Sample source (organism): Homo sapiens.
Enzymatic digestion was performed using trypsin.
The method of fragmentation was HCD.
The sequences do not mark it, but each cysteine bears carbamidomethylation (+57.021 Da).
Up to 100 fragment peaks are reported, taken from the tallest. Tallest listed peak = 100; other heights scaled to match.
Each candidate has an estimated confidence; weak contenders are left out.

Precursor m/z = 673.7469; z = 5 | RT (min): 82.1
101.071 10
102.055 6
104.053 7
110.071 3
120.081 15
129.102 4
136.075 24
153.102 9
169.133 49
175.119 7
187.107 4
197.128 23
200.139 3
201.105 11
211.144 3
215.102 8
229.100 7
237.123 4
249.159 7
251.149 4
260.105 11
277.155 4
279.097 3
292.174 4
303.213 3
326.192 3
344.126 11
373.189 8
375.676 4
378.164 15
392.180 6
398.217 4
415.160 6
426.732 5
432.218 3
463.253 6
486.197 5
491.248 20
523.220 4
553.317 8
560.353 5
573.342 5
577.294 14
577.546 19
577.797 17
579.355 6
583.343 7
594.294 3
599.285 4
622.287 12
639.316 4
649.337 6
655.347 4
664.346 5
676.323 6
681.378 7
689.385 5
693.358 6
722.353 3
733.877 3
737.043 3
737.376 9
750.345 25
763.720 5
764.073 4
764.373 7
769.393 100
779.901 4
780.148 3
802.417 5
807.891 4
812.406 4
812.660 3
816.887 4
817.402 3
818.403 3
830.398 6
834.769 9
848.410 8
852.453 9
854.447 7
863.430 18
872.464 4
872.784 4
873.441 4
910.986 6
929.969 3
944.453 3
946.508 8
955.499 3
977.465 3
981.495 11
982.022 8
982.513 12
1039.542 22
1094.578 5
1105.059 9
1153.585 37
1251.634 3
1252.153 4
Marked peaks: 769.393 [y19+++] | 169.133 [internal PV-CO] | 1153.585 [y19++] | 750.345 [b6] | 136.075 [imm(Y)] | 197.128 [internal PV] | 1039.542 [y17++] | 491.248 [b4] | 863.430 [b7] | 378.164 [b3] | 622.287 [b5] | 981.495 [y7] | 201.105 [internal PM-CO] | 260.105 [internal MQ] | 344.126 [internal PMD] | 101.071 [imm(Q)] | 852.453 [y6] | 834.769 [y21+++] | 1105.059 [y18++] | 215.102 [b2] | 982.022 [y16++] | 946.508 [y15++] | 373.189 [internal IMQ] | 249.159 [internal YI-CO] | 175.119 [y1] | 104.053 [imm(M)] | 229.100 [internal PM] | 854.447 [y13++] | 910.986 [y14++] | 392.180 [internal DYI] | 415.160 [internal PMDA] | 463.253 [a4] | 102.055 [imm(E)] | 693.358 [y17+++] | 1094.578 [y8] | 560.353 [y4] | 486.197 [internal PMDAA] | 802.417 [y20+++] | 689.385 [y5] | 426.732 [y6++] | 187.107 [a2] | 523.220 [internal DYIM] | 872.464 [y22+++] | 599.285 [internal PMDAAL] | 277.155 [internal YI] | 279.097 [internal DY] | 211.144 [internal LP] | 737.043 [y18+++] | 303.213 [y2] | 1251.634 [y21++] | 722.353 [a6] | 594.294 [a5]
Peptide: VDYIMQLPVPMDAALNKEELLEYEEKKR
Match confidence: 99%
Competing matches: none in contention
Monoisotopic mass: 3363.7095 Da; Protein: Ubiquitin carboxyl-terminal hydrolase 5 (USP5, P45974); Species: Homo sapiens; Measured neutral mass: 3363.698 Da